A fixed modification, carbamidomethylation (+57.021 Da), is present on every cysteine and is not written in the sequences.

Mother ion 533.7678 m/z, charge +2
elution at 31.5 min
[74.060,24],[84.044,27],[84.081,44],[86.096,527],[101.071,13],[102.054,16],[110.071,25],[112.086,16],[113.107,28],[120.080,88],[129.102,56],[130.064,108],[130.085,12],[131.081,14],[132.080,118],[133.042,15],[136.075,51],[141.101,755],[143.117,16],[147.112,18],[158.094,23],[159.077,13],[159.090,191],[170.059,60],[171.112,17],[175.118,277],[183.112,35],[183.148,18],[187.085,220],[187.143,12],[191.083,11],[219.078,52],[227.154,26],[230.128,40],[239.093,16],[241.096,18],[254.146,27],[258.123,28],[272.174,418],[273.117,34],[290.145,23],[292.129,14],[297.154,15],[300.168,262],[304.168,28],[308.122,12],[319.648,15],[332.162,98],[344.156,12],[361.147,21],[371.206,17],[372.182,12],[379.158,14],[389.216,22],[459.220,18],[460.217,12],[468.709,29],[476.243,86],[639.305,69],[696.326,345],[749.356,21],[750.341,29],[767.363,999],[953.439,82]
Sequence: LWAGYSVDR, 99%
PTMs: none
Share of listed intensity explained: 63%
Backbone bonds with an ion: 8 of 8
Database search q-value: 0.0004
Measured neutral mass: 1065.521 Da
Peptide ends: one end was not made by the enzyme
Order not fixed by the main ion series: none
Identified fragments: L/I immonium (86.096), R-17 immonium (112.086), Y immonium (136.075), y1-17 (158.094), W immonium (159.090), y1 (175.118), WA-28 internal (230.128), WA internal (258.123), a2 (272.174), y2-17 (273.117), y2 (290.145), AGY internal (292.129), b2 (300.168), GYS internal (308.122), b3 (371.206), y3-17 (372.182), AGYS internal (379.158), y3 (389.216), y4-17 (459.220), y8-17^2+ (468.709), y4 (476.243), y5 (639.305), y6 (696.326), y7-18 (749.356), y7-17 (750.341), y7 (767.363), y8 (953.439)

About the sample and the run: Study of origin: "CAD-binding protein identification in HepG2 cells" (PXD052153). The sample under study is from Homo sapiens. Conditions of this sample: strain: HepG2; material: cell lysate; genotype: stable expression of FLAG-tagged CAD; treatment: pull-down with bait FLAG-CAD; extract: anti-FLAG M2 affinity purification, on-bead tryptic digest. The sample was digested using trypsin. Spectra were acquired by HCD fragmentation; the instrument was Q Exactive.